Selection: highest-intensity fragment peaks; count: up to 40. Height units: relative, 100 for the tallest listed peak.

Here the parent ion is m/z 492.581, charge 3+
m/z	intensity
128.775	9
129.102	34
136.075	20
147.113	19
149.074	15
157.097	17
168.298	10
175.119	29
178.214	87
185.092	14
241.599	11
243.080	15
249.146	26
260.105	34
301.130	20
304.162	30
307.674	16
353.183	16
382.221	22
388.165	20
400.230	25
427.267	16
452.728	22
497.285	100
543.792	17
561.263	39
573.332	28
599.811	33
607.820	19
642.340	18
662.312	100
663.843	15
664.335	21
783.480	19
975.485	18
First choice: MQQLAK[GG]TQEER - 99%
Molecular formula: C59H102N20O22S; Intensity explained: 41%; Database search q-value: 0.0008; Protein: Heat shock protein 75 kDa, mitochondrial (TRAP1, Q12931); Organism: Homo sapiens; Precursor neutral mass: 1474.721 Da
Fragment ions:
175.119,y1
304.162,y2
561.263,y4
662.312,y5
452.728,y6^2+
975.485,y7
260.105,b2
388.165,b3
599.811,y9-H2O^2+
663.843,y10-H2O^2+
664.335,y10-NH3^2+
243.080,b2-NH3
427.267,internal LAK[GG]

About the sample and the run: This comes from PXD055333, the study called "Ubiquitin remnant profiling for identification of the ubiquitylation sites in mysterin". Biological source: Homo sapiens. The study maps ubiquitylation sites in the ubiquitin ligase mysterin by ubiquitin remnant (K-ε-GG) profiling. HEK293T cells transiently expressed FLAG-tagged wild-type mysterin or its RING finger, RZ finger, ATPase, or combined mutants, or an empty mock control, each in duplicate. Proteins were proteolysed with trypsin. Peptides were fragmented with HCD and the spectra were recorded on Orbitrap Fusion Lumos.